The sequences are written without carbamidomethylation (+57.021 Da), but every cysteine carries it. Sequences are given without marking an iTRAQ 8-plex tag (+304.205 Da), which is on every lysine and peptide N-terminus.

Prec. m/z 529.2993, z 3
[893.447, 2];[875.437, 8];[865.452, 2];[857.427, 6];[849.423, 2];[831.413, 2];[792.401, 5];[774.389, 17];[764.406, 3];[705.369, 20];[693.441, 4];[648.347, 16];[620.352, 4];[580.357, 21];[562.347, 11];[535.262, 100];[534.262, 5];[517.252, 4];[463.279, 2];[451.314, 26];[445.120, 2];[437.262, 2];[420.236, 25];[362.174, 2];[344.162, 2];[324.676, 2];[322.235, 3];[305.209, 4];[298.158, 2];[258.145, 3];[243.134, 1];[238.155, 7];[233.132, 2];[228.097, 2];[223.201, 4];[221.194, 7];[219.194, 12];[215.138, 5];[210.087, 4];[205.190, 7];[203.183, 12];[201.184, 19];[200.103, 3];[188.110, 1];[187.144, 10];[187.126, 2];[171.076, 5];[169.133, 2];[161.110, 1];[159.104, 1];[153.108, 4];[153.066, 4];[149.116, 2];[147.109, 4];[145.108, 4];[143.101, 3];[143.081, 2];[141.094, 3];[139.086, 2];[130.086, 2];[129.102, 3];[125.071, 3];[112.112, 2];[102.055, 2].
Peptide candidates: {"DDLGSTLEK": "99%"}
Chemical formula: C54[13C]14H116N16[15N]2O24
Calculated monoisotopic mass: 1584.8820 Da
Observed mass: 1584.876 Da
Residues the ladder does not order: none
Explained peaks: y1 = 451.314, y2 = 580.357, y3 = 693.441, b1 = 420.236, b2 = 535.262, b3 = 648.347, b4 = 705.369, b5 = 792.401, b6 = 893.447, y2-18 = 562.347, b2-18 = 517.252, b5-18 = 774.389, b6-18 = 875.437, a3 = 620.352, a5 = 764.406, a6 = 865.452, internal TL-28 = 187.144, internal TL = 215.138, internal LE = 243.134, internal LGS = 258.145, imm E = 102.055, tag ion = 305.209

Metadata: Taxon: Rattus rattus. Digestion: trypsin. Fragment spectra were generated by HCD and measured on LTQ Orbitrap Velos.